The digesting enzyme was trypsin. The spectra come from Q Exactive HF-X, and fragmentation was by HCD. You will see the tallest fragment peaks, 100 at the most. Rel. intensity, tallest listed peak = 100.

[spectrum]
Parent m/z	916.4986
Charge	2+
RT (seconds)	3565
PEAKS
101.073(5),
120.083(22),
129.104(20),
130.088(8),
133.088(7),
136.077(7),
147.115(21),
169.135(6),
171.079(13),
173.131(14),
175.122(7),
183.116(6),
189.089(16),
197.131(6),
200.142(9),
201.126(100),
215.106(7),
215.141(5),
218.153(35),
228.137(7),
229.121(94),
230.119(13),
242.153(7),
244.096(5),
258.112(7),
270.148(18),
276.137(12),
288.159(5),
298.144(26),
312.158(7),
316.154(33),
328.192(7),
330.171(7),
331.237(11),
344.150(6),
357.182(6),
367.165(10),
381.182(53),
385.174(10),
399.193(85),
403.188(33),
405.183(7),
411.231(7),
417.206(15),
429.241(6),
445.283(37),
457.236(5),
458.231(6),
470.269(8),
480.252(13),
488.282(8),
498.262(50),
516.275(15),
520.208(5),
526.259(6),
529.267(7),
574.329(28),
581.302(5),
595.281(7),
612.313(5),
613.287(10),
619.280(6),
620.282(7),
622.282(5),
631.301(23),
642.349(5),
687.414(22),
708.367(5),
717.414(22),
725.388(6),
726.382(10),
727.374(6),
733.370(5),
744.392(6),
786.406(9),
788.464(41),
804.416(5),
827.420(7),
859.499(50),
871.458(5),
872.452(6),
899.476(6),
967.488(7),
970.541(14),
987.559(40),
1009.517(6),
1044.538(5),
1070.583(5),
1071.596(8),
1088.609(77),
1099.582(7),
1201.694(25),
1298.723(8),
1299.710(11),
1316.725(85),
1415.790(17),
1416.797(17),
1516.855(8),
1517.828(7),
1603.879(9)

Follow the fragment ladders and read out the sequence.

The neutral mass is 1830.983 Da for the 2+ precursor at m/z 916.4986.

Stepping through the y ions from the C-terminus, beginning from water plus a proton (19.018):
y1 147.115: +128.097 = K
y2 218.153: +71.038 = A
y3 331.237: +113.084 = L/I
y4 445.283: +114.046 = N
y5 574.329: +129.046 = E
y6 687.414: +113.085 = L/I
y7 788.464: +101.050 = T
y8 859.499: +71.035 = A
y9 987.559: +128.060 = Q
y10 1088.609: +101.050 = T
y11 1201.694: +113.085 = L/I
y12 1316.725: +115.031 = D
y13 1415.790: +99.065 = V
y14 1516.855: +101.065 = T
y15 1603.879: +87.024 = S
Spacing between the final y ion and MH+: 228.11 = possibly D + L/I, or E + V, or M + P

b series from the N-terminal end, starting value H+ (1.007):
b2 229.121: +228.114 = possibly D + L/I, or E + V
b3 316.154: +87.033 = S
b4 417.206: +101.052 = T
b5 516.275: +99.069 = V
b6 631.301: +115.026 = D
b7 744.392: +113.091 = L/I
b ion 1044.538: +300.146 = a gap, left open

That gives {228.114}STVDLTQATLENLAK; these steps do not settle the rest. L is written for L/I.

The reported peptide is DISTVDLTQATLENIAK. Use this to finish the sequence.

DI weighs 228.111, for the gap of 228.114.
Whole peptide: calculated 1830.957 Da, measured 1830.983.

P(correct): 0.99
Ion assignments: 101.073 -> Q immonium, 129.104 -> y1-H2O, 130.088 -> y1-NH3, 147.115 -> y1, 171.079 -> internal ST-H2O, 189.089 -> internal ST, 197.131 -> internal LT-H2O, 200.142 -> y2-H2O, 201.126 -> a2, 215.106 -> internal VD, 215.141 -> internal LT, 218.153 -> y2, 228.137 -> internal NI, 229.121 -> b2, 230.119 -> internal TQ, 244.096 -> internal EN, 288.159 -> a3, 298.144 -> b3-H2O, 312.158 -> internal DLT-H2O, 316.154 -> b3, 328.192 -> internal VDL, 330.171 -> internal DLT, 331.237 -> y3, 357.182 -> internal LEN, 399.193 -> b4-H2O, 403.188 -> internal STVD, 417.206 -> b4, 429.241 -> internal TVDL, 445.283 -> y4, 458.231 -> internal DLTQ, 470.269 -> internal LENI, 488.282 -> a5, 498.262 -> b5-H2O, 516.275 -> b5, 574.329 -> y5, 613.287 -> b6-H2O, 631.301 -> b6, 687.414 -> y6, 726.382 -> b7-H2O, 744.392 -> b7, 788.464 -> y7, 827.420 -> b8-H2O, 859.499 -> y8, 970.541 -> y9-NH3, 987.559 -> y9, 1044.538 -> b10, 1088.609 -> y10, 1201.694 -> y11, 1298.723 -> y12-H2O, 1316.725 -> y12, 1415.790 -> y13, 1416.797 -> y13 iso1, 1516.855 -> y14, 1603.879 -> y15